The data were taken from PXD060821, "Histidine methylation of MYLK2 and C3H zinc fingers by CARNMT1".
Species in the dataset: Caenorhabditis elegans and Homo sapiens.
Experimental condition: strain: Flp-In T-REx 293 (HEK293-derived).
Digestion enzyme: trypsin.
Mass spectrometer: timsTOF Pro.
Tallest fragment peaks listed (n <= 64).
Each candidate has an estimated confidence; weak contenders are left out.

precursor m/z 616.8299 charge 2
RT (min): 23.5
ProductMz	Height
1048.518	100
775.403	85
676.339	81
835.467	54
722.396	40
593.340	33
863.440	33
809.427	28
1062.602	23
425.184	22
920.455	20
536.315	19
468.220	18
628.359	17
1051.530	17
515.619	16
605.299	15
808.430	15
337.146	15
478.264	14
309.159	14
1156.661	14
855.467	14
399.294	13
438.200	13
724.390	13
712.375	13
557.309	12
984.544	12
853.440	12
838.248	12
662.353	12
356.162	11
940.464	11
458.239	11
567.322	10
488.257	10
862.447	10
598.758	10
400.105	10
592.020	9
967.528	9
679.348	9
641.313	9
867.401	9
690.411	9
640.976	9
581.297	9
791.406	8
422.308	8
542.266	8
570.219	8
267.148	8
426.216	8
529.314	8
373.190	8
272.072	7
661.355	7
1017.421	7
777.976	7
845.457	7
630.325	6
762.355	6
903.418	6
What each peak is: 458.239 -> b4, 529.314 -> a5, 557.309 -> b5, 581.297 -> y10 2+, 605.299 -> y5, 676.339 -> y6, 775.403 -> y7, 853.440 -> b8-H2O, 862.447 -> y8, 1048.518 -> y9
What it could be:
1. AIWSVAWGTNK - 90%
PTMs: none | Calculated mass: 1231.6350 Da | Precursor mass error: +8.3 ppm | Bond coverage: 6 of 10 | Organism: Homo sapiens | Precursor neutral mass: 1231.645 Da | Order not shown by the fragments: W7-K11